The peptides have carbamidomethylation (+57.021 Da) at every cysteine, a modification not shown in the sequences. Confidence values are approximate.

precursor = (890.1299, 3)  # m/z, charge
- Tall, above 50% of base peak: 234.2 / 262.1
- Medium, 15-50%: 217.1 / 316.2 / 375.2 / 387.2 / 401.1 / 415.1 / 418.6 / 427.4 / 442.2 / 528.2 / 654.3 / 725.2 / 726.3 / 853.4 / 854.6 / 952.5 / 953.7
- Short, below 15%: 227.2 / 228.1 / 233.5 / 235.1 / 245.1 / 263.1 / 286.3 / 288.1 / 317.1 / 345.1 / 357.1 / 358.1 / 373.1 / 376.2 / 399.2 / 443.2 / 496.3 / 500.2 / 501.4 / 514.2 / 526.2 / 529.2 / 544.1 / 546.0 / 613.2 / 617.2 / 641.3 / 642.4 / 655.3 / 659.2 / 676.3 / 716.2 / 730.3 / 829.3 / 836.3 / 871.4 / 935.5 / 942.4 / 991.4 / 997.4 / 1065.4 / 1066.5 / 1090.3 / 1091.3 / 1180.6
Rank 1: NFIGDEPFAVLLGDDIVQAET[-18.0106]PGLR - favoured / NFIGDEPFAVLLGDDIVQAE[-18.0106]TPGLR - outside chance
Taxon: Bacillus subtilis; Neutral mass: 2667.368 Da
Fragment annotation for the first candidate:
234.2  a2
262.1  b2
853.4  y8
725.2  y7
375.2  b3
952.5  y9
654.3  y6
953.7  y9 iso1
415.1  b4-17
726.3  y7 iso1
442.2  y4
427.4  y8^2
245.1  b2-17
991.4  b9
1090.3  b10
655.3  y6 iso1
659.2  b6-17 or b12^2
1065.4  y10
676.3  b6
358.1  b3-17
288.1  y2
1180.6  y11
345.1  y3
376.2  b3 iso1
1066.5  y10 iso1
357.1  b3-18
935.5  y9-17
496.3  b9^2

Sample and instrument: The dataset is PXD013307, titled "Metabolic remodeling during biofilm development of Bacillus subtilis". The sample under study is from Bacillus subtilis subsp. subtilis NCIB 3610 = ATCC 6051 = DSM 10. Cell pellets lysed in 6 M guanidine HCl with heating, methanol precipitation, reduction/alkylation (TCEP/CAA) in urea, overnight trypsin digestion, Strata-X desalting; peptides analysed by nanoLC-MS/MS on Orbitrap instruments. Sample conditions: strain: NCIB 3610; material: pellicle biofilm cells; time: 28 h. The protease here was trypsin. The spectra were recorded with HCD fragmentation. Fragment masses are of low resolution, good to about 0.5 m/z.